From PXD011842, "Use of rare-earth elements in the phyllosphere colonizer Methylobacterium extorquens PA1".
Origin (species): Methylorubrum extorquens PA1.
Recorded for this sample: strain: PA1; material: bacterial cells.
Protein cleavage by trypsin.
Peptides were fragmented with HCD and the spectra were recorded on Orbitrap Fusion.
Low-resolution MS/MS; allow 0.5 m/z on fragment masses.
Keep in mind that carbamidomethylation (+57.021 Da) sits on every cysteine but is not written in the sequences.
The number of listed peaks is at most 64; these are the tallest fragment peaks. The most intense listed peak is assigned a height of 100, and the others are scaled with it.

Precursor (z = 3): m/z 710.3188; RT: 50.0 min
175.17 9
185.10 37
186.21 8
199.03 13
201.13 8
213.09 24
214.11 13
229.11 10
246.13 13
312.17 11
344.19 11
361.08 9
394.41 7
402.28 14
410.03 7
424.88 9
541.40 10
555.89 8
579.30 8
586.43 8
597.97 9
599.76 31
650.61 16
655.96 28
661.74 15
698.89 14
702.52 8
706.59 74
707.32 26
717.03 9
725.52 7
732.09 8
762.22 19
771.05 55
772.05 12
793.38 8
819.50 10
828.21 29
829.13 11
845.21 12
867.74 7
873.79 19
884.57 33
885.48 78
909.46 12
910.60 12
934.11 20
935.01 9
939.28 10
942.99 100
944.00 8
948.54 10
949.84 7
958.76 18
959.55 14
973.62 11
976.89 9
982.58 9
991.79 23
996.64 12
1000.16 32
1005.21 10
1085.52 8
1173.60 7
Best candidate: MNDNNETLSVYEMEAGRR (confident)
Mods: none; Bonds covered: 10 of 17; Precursor neutral mass: 2127.935 Da; Order not fixed by the main ion series: M1-N2, V10-Y11, E12-R17
Labelled peaks: 175.17 [y1] | 246.13 [b2] | 361.08 [b3] | 424.88 [y7++] | 555.89 [y9++] | 599.76 [y10++] | 655.96 [y11++] | 702.52 [y6-NH3] | 706.59 [y12++] | 771.05 [y13++] | 828.21 [y14++] | 884.57 [y15++]